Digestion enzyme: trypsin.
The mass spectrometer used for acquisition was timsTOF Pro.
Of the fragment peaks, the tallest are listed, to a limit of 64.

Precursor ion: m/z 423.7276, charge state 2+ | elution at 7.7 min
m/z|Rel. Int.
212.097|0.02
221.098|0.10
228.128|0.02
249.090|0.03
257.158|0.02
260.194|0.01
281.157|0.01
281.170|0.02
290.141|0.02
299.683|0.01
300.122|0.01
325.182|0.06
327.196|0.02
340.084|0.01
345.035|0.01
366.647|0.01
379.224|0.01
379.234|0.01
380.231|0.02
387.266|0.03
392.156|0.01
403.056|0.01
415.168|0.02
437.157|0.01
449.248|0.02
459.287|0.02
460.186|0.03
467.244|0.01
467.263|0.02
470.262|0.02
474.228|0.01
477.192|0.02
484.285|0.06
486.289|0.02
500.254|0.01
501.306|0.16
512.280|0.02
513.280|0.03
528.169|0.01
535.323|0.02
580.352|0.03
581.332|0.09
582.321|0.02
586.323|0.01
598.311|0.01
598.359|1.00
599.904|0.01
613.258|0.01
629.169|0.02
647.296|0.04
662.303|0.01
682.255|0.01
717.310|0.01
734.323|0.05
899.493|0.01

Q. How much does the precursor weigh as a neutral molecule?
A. By the relation M = (m/z − 1.00728) × 2, M is 845.441 Da.

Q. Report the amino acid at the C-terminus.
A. Residue: arginine (R).

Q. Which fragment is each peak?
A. 387.266 y3 +LVR, 501.306 y4 +N, 598.359 y5 +P, 299.683 y5²⁺, 460.186 b4, 257.158 y2-NH3, 484.285 y4-NH3, 581.332 y5-NH3, 221.098 a2, 325.182 int(PNL), 327.196 int(NLV)

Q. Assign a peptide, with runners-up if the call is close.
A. (-17.03)-QHPNLVR, 85%

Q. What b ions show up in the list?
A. b4.

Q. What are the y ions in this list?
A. y3, y4 and y5.